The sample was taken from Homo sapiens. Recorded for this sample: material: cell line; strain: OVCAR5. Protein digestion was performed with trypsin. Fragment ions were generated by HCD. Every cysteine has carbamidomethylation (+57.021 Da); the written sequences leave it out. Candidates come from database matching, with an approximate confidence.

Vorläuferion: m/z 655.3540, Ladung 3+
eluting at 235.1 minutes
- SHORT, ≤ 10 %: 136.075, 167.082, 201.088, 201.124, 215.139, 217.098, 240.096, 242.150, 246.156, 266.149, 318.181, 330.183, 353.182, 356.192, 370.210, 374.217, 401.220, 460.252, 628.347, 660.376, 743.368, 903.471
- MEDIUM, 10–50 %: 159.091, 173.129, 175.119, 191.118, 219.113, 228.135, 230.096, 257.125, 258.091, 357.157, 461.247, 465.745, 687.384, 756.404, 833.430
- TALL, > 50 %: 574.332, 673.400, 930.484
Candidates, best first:
1) AFVQQLFSLPCVISQAR (prob. 0.99)
Modified residues: only the fixed ones
Formula: C89H142N24O24S
Intensity explained: 82%
Bonds covered: 11 of 16
Source protein: Lysine-specific demethylase 5A (KDM5A, P29375)
Annotated peaks: 173.129 int SL-CO; 175.119 y1+; 191.118 a2+; 201.124 int SL; 219.113 b2+; 228.135 int VQ; 230.096 int PC-CO; 242.150 int QL; 246.156 y2+; 257.125 int QQ; 258.091 int PC; 318.181 b3+; 356.192 int VQQ; 357.157 int PCV; 370.210 int QQL; 374.217 y3+; 461.247 y4+; 465.745 y8++; 574.332 y5+; 673.400 y6+; 687.384 b6+; 833.430 y7+; 903.471 b8-H2O+; 930.484 y8+